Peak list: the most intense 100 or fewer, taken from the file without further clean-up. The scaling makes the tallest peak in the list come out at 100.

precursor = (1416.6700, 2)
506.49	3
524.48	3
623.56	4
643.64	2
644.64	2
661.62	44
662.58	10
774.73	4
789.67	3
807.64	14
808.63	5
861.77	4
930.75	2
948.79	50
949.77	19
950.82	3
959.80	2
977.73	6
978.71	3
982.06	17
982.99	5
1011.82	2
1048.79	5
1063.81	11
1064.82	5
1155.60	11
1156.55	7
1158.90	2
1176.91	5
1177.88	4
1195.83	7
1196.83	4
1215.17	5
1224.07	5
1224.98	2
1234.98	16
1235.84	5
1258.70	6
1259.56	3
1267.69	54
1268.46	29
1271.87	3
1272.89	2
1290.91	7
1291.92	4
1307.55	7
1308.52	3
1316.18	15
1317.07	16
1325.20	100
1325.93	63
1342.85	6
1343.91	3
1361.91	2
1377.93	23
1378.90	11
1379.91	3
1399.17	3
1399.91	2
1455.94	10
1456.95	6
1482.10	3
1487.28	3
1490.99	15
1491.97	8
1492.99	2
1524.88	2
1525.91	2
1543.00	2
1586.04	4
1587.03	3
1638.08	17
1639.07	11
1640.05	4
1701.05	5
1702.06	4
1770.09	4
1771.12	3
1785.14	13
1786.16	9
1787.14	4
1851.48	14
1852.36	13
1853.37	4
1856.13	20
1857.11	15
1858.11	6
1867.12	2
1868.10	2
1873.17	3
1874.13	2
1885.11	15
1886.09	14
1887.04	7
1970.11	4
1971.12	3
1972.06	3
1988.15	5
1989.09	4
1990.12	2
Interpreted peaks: 661.62 = y7, 774.73 = y8, 861.77 = y9, 948.79 = y10, 1063.81 = y11, 1176.91 = y12, 1290.91 = y13, 1377.93 = y14, 1490.99 = y15, 1638.08 = y16, 1785.14 = y17, 1856.13 = y18, 524.48 = b5, 807.64 = b8, 977.73 = b10, 1048.79 = b11, 1195.83 = b12, 1342.85 = b13, 1455.94 = b14, 1543.00 = b15, 1770.09 = b17, 1885.11 = b18, 643.64 = y7-H2O, 930.75 = y10-H2O, 1158.90 = y12-H2O, 506.49 = b5-H2O, 789.67 = b8-H2O, 959.80 = b10-H2O, 1524.88 = b15-H2O, 1867.12 = b18-H2O, 662.58 = y7 isotope, 808.63 = b8 isotope, 949.77 = y10 isotope, 978.71 = b10 isotope, 1064.82 = y11 isotope, 1196.83 = b12 isotope, 1291.92 = y13 isotope, 1343.91 = b13 isotope, 1378.90 = y14 isotope, 1456.95 = b14 isotope, 1491.97 = y15 isotope, 1639.07 = y16 isotope, 1771.12 = b17 isotope, 1786.16 = y17 isotope, 1857.11 = y18 isotope, 1886.09 = b18 isotope
Call: SPDSHPADGIAFFISNIDSSIPSGSTGR
Confidence in the match: 99%
Theoretical neutral mass: 2831.3362 Da; Precursor mass error: -3.8 ppm; Explained intensity: 46%; Precursor neutral mass: 2831.325 Da; Order taken from the database: S1-H5, P6-D8, G9-I10, P22-R28

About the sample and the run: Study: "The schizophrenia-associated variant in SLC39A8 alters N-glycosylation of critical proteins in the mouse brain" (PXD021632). Experimental condition: organism: Mus musculus; material: cerebral cortex; time: adult; extract: N-glycopeptides (HILIC and multi-lectin enrichment, PNGase F deglycosylated); fraction: 8. The proteins had been digested by trypsin. For these measurements the instrument was Orbitrap Fusion Lumos and fragmentation was done by CID. Fragment masses are of low resolution, good to about 0.5 m/z.